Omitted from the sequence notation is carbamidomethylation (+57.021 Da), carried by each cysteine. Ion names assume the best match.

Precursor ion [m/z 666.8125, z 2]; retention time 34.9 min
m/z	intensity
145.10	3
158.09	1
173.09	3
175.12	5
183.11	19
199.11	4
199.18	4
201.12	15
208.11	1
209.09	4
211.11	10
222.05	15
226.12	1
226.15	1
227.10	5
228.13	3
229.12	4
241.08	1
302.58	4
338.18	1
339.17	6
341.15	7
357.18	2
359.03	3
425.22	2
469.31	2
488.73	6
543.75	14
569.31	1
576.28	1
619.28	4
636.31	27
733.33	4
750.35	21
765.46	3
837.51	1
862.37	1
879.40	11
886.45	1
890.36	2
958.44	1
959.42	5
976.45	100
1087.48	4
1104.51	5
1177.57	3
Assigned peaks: y1 +R = 175.12 | y2 +Y = 338.18 | y3 +S = 425.22 | y5 +PN = 636.31 | y6 +N = 750.35 | y7 +E = 879.40 | y8 +P = 976.45 | y8++ = 488.73 | y9 +Q = 1104.51 | b2 +EV = 229.12 | b3 +Q = 357.18 | y1-NH3 = 158.09 | y5-NH3 = 619.28 | y6-NH3 = 733.33 | y7-NH3 = 862.37 | y8-H2O = 958.44 | y8-NH3 = 959.42 | y9-NH3 = 1087.48 | y9-H2O++ = 543.75 | b2-H2O = 211.11 | b3-H2O = 339.17 | a2 = 201.12 | int. PE-CO = 199.11 | int. PE-H2O = 209.09 | int. QP = 226.12 | int. PE = 227.10 | int. VQ = 228.13 | int. PEN = 341.15
Best candidate: EVQPENPNSYR (firm)
Mods: none
Formula: C56H85N17O21
Calculated mass: 1331.6106 Da
Backbone bonds with an ion: 8 of 10
Measured neutral mass: 1331.610 Da
Order taken from the database: E1-V2, P7-N8

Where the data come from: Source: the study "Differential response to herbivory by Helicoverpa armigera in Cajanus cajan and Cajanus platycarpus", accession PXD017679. The biological source of the sample is Cajanus cajan. Leaf proteomes of pod borer susceptible Cajanus cajan and resistant wild relative Cajanus platycarpus are compared after Helicoverpa armigera herbivory. The design likely includes control and herbivore-fed leaves at time points such as 96 h. Experimental condition: material: leaf. Protease used: trypsin. Source instrument: Q Exactive HF.